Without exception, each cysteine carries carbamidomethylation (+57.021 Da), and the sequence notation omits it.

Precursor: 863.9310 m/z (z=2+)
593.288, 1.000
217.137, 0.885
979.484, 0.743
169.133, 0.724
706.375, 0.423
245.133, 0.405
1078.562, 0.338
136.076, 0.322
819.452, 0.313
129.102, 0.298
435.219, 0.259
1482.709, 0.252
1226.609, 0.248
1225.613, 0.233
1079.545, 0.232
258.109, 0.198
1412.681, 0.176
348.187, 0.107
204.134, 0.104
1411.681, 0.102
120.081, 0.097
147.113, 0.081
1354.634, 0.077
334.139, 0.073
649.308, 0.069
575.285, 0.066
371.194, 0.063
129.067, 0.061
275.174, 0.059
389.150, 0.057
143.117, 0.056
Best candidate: IMAGEFVCLIGTSGSGK 99%
Modifications: only the fixed ones
Molecular formula: C74H123N19O24S2
Precursor error: +2.6 ppm
Cleavages seen: 12 of 16
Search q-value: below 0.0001
Measured neutral mass: 1725.847 Da
Residues the ladder does not order: I1-M2, G4-E5, G11-T12, G14-S15
Fragment annotation:
y1+: 147.11
y2+: 204.13
y4+: 348.19
y5+: 435.22
y7+: 593.29
y8+: 706.38
y9+: 819.45
y10+: 979.48
y11+: 1078.56
y12+: 1225.61
y14+: 1411.68
y15+: 1482.71
b2+: 245.13
b6+: 649.31
y1-H2O+: 129.10
y7-H2O+: 575.29
a2+: 217.14
internal-AG: 129.07
internal-AGE: 258.11
internal-GEF: 334.14
internal-MAGE: 389.15
immonium F: 120.08
y12+ 13C: 1226.61

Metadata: Taxonomy: Streptococcus mutans serotype C. Sample conditions: material: cytoplasmic membrane; medium: Terleckyj defined medium; genotype: srtA deletion. Protease used: trypsin. MS used: Q Exactive HF.